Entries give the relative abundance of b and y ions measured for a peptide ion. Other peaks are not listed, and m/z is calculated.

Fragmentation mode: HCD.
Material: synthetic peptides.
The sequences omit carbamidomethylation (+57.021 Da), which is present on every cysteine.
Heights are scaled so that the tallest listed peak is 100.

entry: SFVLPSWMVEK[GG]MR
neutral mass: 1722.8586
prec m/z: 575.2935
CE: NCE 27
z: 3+
M/Z                     Relative intensity %    Annotation
-----------------------------------------------------------------------
175.12                  3                       y1
235.11                  33                      b2
306.16                  3                       y2
334.18                  22                      b3
388.71                  2                       y5^2
447.26                  4                       b4
454.23                  2                       y6^2
547.27                  3                       y7^2
548.30                  7                       y3
590.78                  2                       y8^2
639.31                  100                     y9^2
677.34                  20                      y4
695.85                  34                      y10^2
745.39                  6                       y11^2
776.41                  20                      y5
817.42                  5                       b7
907.45                  13                      y6
948.46                  1                       b8
1093.53                 6                       y7
1180.56                 6                       y8
1277.61                 8                       y9
$$$$

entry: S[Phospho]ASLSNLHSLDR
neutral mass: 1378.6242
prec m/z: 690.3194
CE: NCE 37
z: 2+
M/Z                     Relative intensity %    Annotation
-----------------------------------------------------------------------
175.12                  48                      y1
239.04                  10                      b2
290.15                  8                       y2
326.07                  10                      b3
370.71                  2                       y6^2
403.23                  11                      y3
427.73                  4                       y7^2
471.24                  14                      y8^2
490.26                  58                      y4
527.79                  7                       y9^2
571.30                  5                       y10^2
606.82                  2                       y11^2
627.32                  84                      y5
740.40                  30                      y6
854.45                  38                      y7
941.48                  100                     y8
1054.56                 22                      y9
1141.60                 8                       y10
$$$$

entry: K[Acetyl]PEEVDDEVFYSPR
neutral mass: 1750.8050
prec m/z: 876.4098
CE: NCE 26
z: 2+
M/Z                     Relative intensity %    Annotation
-----------------------------------------------------------------------
175.12                  1                       y1
268.17                  42                      b2
272.17                  19                      y2
359.20                  43                      y3
397.21                  36                      b3
522.27                  22                      y4
526.25                  38                      b4
625.32                  27                      b5
669.34                  49                      y5
740.35                  13                      b6
742.83                  1                       y12^2
768.40                  22                      y6
791.36                  100                     y13^2
855.37                  11                      b7
897.45                  23                      y7
984.42                  7                       b8
1012.47                 29                      y8
1083.48                 13                      b9
1127.50                 79                      y9
1226.57                 54                      y10
1230.55                 5                       b10
1355.61                 36                      y11
1393.62                 5                       b11
1480.65                 2                       b12
1484.65                 40                      y12
1581.71                 32                      y13
$$$$

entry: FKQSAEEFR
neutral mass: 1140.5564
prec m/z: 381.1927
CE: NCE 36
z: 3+
M/Z                     Relative intensity %    Annotation
-----------------------------------------------------------------------
175.12                  57                      y1
226.12                  2                       y3^2
276.17                  12                      b2
322.19                  100                     y2
404.23                  7                       b3
451.23                  40                      y3
491.26                  5                       b4
580.27                  35                      y4
651.31                  6                       y5
738.34                  8                       y6
866.40                  3                       y7
$$$$

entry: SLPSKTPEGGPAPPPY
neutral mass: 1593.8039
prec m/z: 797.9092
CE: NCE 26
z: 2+
M/Z                     Relative intensity %    Annotation
-----------------------------------------------------------------------
201.12                  4                       b2
279.13                  12                      y2
298.18                  1                       b3
376.19                  34                      y3
473.24                  100                     y4
614.35                  8                       b6
641.33                  2                       y6
658.85                  3                       b14^2
697.85                  72                      y14^2
698.35                  36                      y7
754.39                  2                       y15^2
755.37                  2                       y8
840.45                  2                       b8
897.47                  1                       b9
954.49                  2                       b10
981.47                  6                       y10
1082.52                 3                       y11
1122.58                 36                      b12
1219.63                 6                       b13
1297.64                 1                       y13
1394.70                 6                       y14
$$$$

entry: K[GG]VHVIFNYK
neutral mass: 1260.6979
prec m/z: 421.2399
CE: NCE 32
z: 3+
M/Z                     Relative intensity %    Annotation
-----------------------------------------------------------------------
147.11                  33                      y1
286.15                  2                       y4^2
310.18                  38                      y2
342.21                  2                       b2
342.69                  3                       y5^2
419.75                  2                       b6^2
424.22                  29                      y3
460.75                  71                      y7^2
479.27                  9                       b3
510.29                  15                      y8^2
571.29                  100                     y4
578.34                  4                       b4
684.37                  82                      y5
691.42                  3                       b5
783.44                  48                      y6
838.49                  7                       b6
920.50                  27                      y7
1019.57                 7                       y8
$$$$

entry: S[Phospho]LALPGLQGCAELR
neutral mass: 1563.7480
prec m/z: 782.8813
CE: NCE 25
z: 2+
M/Z                     Relative intensity %    Annotation
-----------------------------------------------------------------------
175.12                  2                       y1
281.09                  4                       b2
288.20                  2                       y2
352.13                  64                      b3
465.21                  11                      b4
550.78                  93                      y10^2
607.32                  35                      y11^2
642.84                  3                       y12^2
648.31                  2                       y5
705.33                  7                       y6
732.37                  1                       b7
833.39                  8                       y7
860.43                  1                       b8
946.48                  2                       y8
1003.50                 3                       y9
1100.55                 100                     y10
1213.64                 7                       y11
$$$$

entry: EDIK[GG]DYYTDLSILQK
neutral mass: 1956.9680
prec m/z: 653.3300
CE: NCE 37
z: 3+
M/Z                     Relative intensity %    Annotation
-----------------------------------------------------------------------
147.11                  46                      y1
245.08                  43                      b2
275.17                  60                      y2
358.17                  36                      b5^2
388.26                  100                     y3
501.34                  33                      y4
521.23                  54                      b7^2
588.37                  99                      y5
600.30                  6                       b4
701.46                  58                      y6
715.33                  9                       b5
816.48                  63                      y7
878.39                  9                       b6
917.53                  58                      y8
1080.59                 10                      y9
$$$$

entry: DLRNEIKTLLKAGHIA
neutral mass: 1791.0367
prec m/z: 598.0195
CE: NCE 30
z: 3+
M/Z                     Relative intensity %    Annotation
-----------------------------------------------------------------------
203.14                  36                      y2
229.12                  27                      b2
462.29                  18                      y9^2
468.26                  27                      y5
485.77                  45                      b8^2
526.33                  18                      y10^2
542.31                  27                      b9^2
582.88                  18                      y11^2
596.35                  55                      y6
598.85                  55                      b10^2
628.30                  82                      b5
662.90                  18                      b11^2
709.44                  45                      y7
741.39                  91                      b6
795.46                  100                     b14^2
822.52                  36                      y8
869.48                  64                      b7
923.57                  45                      y9
$$$$

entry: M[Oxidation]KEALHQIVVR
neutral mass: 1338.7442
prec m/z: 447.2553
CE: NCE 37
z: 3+
M/Z                     Relative intensity %    Annotation
-----------------------------------------------------------------------
175.12                  47                      y1
274.19                  20                      y2
276.14                  5                       b2
363.68                  3                       b6^2
373.26                  45                      y3
376.23                  40                      y6^2
405.18                  3                       b3
427.71                  4                       b7^2
432.77                  6                       y7^2
468.29                  4                       y8^2
476.22                  6                       b4
486.34                  76                      y4
532.81                  6                       y9^2
589.30                  14                      b5
596.86                  3                       y10^2
614.40                  100                     y5
726.36                  5                       b6
751.46                  29                      y6
864.54                  8                       y7
935.58                  13                      y8
1064.62                 3                       y9
$$$$

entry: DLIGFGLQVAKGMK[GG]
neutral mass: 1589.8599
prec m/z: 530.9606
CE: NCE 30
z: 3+
M/Z                     Relative intensity %    Annotation
-----------------------------------------------------------------------
229.12                  100                     b2
261.16                  49                      y1
342.20                  11                      b3
392.20                  7                       y2
438.24                  9                       y7^2
449.22                  20                      y3
494.78                  9                       y8^2
523.29                  11                      y9^2
577.31                  19                      y4
596.83                  24                      y10^2
625.34                  40                      y11^2
648.35                  73                      y5
681.88                  33                      y12^2
747.42                  57                      y6
875.48                  47                      y7
988.56                  6                       y8
1045.58                 21                      y9
$$$$

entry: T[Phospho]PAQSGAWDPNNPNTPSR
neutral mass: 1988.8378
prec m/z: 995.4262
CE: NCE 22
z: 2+
M/Z                     Relative intensity %    Annotation
-----------------------------------------------------------------------
175.12                  3                       y1
279.07                  2                       b2
350.11                  3                       b3
359.20                  36                      y3
460.25                  9                       y4
478.17                  10                      b4
565.20                  7                       b5
574.29                  2                       y5
622.22                  1                       b6
671.35                  51                      y6
693.26                  9                       b7
785.39                  9                       y7
820.87                  65                      y15^2
856.39                  31                      y16^2
879.34                  11                      b8
899.43                  2                       y8
904.92                  13                      y17^2
994.37                  55                      b9
996.49                  100                     y9
1111.51                 35                      y10
1205.46                 4                       b11
1297.59                 19                      y11
1319.51                 14                      b12
1368.63                 5                       y12
1425.65                 7                       y13
1512.68                 13                      y14
1530.60                 2                       b14
1631.65                 3                       b15
1640.74                 5                       y15
$$$$

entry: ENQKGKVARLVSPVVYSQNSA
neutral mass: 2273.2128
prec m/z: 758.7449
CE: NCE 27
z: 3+
M/Z                     Relative intensity %    Annotation
-----------------------------------------------------------------------
177.09                  11                      y2
244.09                  1                       b2
291.13                  10                      y3
372.15                  1                       b3
419.19                  4                       y4
506.22                  5                       y5
562.83                  1                       b10^2
612.36                  8                       b11^2
655.88                  8                       b12^2
669.28                  14                      y6
685.36                  2                       b6
704.41                  2                       b13^2
753.94                  44                      b14^2
768.35                  3                       y7
803.48                  100                     b15^2
885.01                  39                      b16^2
928.52                  26                      b17^2
964.47                  2                       y9
992.55                  35                      b18^2
1049.57                 13                      b19^2
1223.72                 2                       b11
$$$$

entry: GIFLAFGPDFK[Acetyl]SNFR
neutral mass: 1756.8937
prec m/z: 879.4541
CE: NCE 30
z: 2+
M/Z                     Relative intensity %    Annotation
-----------------------------------------------------------------------
171.11                  5                       b2
175.12                  2                       y1
318.18                  46                      b3
322.19                  3                       y2
431.27                  12                      b4
436.23                  3                       y3
502.30                  16                      b5
523.26                  10                      y4
526.76                  11                      y8^2
555.27                  8                       y9^2
628.81                  8                       y10^2
649.37                  4                       b6
664.33                  3                       y11^2
693.37                  7                       y5
706.39                  3                       b7
720.87                  1                       y12^2
840.44                  19                      y6
955.46                  3                       y7
1052.52                 59                      y8
1109.54                 100                     y9
1256.61                 74                      y10
1327.64                 40                      y11
1440.73                 6                       y12
$$$$